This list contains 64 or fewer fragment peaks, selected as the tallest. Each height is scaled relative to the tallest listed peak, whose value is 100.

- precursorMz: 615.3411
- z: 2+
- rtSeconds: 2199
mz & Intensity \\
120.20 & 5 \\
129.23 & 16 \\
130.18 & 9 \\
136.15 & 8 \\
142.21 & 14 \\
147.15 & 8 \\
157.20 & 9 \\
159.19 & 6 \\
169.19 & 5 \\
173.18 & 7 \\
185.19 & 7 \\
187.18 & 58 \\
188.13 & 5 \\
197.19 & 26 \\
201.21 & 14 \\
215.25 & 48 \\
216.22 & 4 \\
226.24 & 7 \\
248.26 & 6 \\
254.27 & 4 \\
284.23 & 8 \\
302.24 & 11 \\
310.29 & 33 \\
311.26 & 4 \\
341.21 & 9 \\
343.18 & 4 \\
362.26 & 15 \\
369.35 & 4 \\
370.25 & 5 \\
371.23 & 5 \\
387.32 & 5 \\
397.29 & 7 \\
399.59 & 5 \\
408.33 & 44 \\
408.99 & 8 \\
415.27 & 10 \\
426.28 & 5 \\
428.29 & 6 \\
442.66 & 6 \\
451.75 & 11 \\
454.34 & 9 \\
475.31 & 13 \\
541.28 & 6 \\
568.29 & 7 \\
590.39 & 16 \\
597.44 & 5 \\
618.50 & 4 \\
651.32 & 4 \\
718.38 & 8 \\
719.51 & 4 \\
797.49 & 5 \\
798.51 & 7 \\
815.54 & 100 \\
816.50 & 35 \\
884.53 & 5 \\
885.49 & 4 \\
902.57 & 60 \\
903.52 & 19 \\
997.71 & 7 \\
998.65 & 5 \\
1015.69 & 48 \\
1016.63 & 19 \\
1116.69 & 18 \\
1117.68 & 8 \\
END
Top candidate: ITLSPQDINTK
Conf.: 99%
PTMs: none; Chemical formula: C53H92N14O19; Precursor error: +1.1 ppm; Share of listed intensity explained: 74%; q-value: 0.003; Neutral mass: 1228.668 Da; Specificity: one end was not made by the enzyme; Order not shown by the fragments: none
Fragment assignments: 129.23 y1-H2O; 147.15 y1; 187.18 a2; 197.19 b2-H2O; 215.25 b2; 248.26 y2; 310.29 b3-H2O; 362.26 y3; 387.32 a4; 397.29 b4-H2O; 408.33 y7 2+; 415.27 b4; 451.75 y8 2+; 475.31 y4; 590.39 y5; 718.38 y6; 719.51 y6 13C; 797.49 y7-H2O; 798.51 y7-NH3; 815.54 y7; 816.50 y7 13C; 884.53 y8-H2O; 902.57 y8; 903.52 y8 13C; 997.71 y9-H2O; 1015.69 y9; 1016.63 y9 13C; 1116.69 y10; 1117.68 y10 13C

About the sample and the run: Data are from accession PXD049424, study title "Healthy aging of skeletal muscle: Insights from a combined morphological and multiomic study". Material from Homo sapiens was analysed. Conditions of this sample: material: skeletal muscle biopsy; clinical group: healthy (no neuromuscular disorder); extract: whole tissue protein lysate, tryptic digest. Protease for the digest: trypsin. The instrument in this experiment was Orbitrap Fusion Lumos; ions were fragmented by HCD. MS2 resolution: low (0.5 m/z tolerance).